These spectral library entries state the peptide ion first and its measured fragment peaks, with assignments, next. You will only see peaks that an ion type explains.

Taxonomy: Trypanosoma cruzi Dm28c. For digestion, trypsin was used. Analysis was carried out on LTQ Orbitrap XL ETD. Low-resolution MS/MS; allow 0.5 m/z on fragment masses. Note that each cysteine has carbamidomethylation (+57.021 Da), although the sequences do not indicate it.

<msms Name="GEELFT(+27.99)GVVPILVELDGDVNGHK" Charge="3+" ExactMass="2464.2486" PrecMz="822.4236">
<mz_values>316.18 429.27 554.37 558.35 576.30 577.30 705.32 708.37 726.41 753.61 841.52 842.44 852.65 861.40 881.14 936.72 945.73 954.57 960.52 1019.32 1075.86 1083.58 1140.09 1182.73 1505.80 1506.79</mz_values>
<intensity_values>4 6 2 3 7 3 4 3 8 28 4 2 12 3 56 83 42 3 2 100 19 3 3 4 4 3</intensity_values>
<label>"b3" "b4" "y5" "b5-H2O" "b5" "b5 isotope" "b6" "y7-H2O" "y7" "y14++" "y8" "y8 isotope" "y16++" "b8" "y17++" "y18-H2O++" "y18++" "y9" "b9" "y19++" "y20++" "y10" "y21++" "y11" "y14" "y14 isotope"</label>
</msms>
P(correct): 90%

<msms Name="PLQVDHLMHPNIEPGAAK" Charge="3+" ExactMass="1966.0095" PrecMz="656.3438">
<mz_values>339.20 425.23 443.22 444.30 448.89 517.21 553.35 572.35 582.88 624.18 707.75 763.01 765.50 799.59 803.53 815.07 875.58 879.11 896.43 897.47 934.55 935.58</mz_values>
<intensity_values>20 11 59 16 59 13 12 15 10 70 35 47 59 12 15 100 13 89 74 30 17 26</intensity_values>
<label>"b3" "y5-H2O" "y5" "y5 isotope" "y9++" "y10++" "b5" "y6" "y11++" "y17+++" "y13++" "b13++" "y14++" "y8" "b7" "y15++" "b16++" "y16++" "y9" "y9 isotope" "b8" "y17++"</label>
</msms>
P(correct): 99%

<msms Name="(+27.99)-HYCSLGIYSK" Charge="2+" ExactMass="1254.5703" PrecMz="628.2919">
<mz_values>311.14 329.22 397.20 464.28 567.31 576.27 680.50 746.44 767.56 841.45 927.50 928.51 1004.44 1090.50</mz_values>
<intensity_values>25 34 59 26 52 26 27 33 34 35 100 31 25 36</intensity_values>
<label>"b2-H2O" "b2" "y3" "y8++" "y5" "b4" "y6" "b6" "y7" "b7-H2O" "y8" "y8 isotope" "b8-H2O" "y9"</label>
</msms>
P(correct): 85%